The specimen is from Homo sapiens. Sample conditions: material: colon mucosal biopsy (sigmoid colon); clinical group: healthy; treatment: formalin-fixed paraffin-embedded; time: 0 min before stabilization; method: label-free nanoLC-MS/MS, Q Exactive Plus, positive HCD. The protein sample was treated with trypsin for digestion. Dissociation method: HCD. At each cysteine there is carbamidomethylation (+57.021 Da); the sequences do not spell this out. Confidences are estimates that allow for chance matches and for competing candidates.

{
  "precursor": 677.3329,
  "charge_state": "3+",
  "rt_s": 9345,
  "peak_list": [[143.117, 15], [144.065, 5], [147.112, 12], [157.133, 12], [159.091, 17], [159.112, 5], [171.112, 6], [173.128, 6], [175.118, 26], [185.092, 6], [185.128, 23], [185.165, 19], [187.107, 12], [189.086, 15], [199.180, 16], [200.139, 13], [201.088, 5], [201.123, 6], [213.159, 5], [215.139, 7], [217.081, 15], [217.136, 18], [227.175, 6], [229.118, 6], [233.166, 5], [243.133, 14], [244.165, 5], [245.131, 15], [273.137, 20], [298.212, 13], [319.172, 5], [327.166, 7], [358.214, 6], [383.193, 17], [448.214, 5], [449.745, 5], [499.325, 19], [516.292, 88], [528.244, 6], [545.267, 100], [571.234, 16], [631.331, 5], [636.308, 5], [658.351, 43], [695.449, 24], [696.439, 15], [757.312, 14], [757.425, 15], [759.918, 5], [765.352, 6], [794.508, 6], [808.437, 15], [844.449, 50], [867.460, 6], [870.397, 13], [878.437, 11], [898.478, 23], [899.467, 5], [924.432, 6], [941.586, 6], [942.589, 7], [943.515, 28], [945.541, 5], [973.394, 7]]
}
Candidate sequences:
* DTPTQEDWLVSVLPEGSR at M+1, probable, 90%
PTMs: none
Elemental formula: C88H137N23O32
Monoisotopic mass: 2027.9800 Da
Backbone bonds with an ion: 10 of 17
Protein: Xaa-Pro aminopeptidase 1 (XPNPEP1, Q9NQW7)
Organism: Homo sapiens
Precursor neutral mass: 2028.977 Da (M+1 peak)
Stretches of unproven order: D1-T2, P3-W8, G16-S17
What each peak is:
m/z 159.091: Imm-W
m/z 175.118: y_1
m/z 189.086: a_2
m/z 217.081: b_2
m/z 273.137: y_5^2
m/z 319.172: y_3
m/z 327.166: internal-PTQ
m/z 448.214: y_4
m/z 528.244: y_5-17
m/z 545.267: y_5
m/z 571.234: internal-PTQED
m/z 658.351: y_6
m/z 757.312: internal-PTQEDW
m/z 757.425: y_7
m/z 844.449: y_8
m/z 943.515: y_9
m/z 973.394: b_8